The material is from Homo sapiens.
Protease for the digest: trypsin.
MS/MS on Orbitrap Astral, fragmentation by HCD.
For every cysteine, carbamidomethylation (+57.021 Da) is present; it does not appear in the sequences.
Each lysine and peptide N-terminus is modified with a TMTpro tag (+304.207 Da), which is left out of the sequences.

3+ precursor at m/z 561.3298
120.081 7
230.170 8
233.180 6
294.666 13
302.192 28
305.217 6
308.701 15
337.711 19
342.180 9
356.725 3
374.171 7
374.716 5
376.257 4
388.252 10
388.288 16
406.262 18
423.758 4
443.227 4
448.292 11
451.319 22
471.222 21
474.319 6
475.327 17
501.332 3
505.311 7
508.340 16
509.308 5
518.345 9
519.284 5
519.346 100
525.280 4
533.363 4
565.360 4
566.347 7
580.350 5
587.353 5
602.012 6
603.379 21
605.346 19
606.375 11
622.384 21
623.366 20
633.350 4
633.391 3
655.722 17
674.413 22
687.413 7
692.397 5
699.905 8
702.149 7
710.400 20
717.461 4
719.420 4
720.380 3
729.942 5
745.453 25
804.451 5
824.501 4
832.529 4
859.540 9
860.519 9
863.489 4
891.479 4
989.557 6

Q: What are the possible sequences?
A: TLPPFEANGK [confident]

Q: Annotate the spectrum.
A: 451.319 = y1, 508.340 = y2, 622.384 = y3, 406.262 = b1, 519.346 = b2, 860.519 = b5, 989.557 = b6, 804.451 = y5-18, 525.280 = y7-17^2+, 501.332 = b2-18, 832.529 = a5, 342.180 = internal PPF, 374.171 = internal PFE, 471.222 = internal PPFE, 120.081 = immonium F

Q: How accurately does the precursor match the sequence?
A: From the calculated m/z, 561.3305, an error of -1.2 ppm follows.

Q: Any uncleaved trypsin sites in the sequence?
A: None present.

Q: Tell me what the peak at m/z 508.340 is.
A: m/z 508.340 corresponds to y2, i.e. the last 2 residues (GK), charge 1+.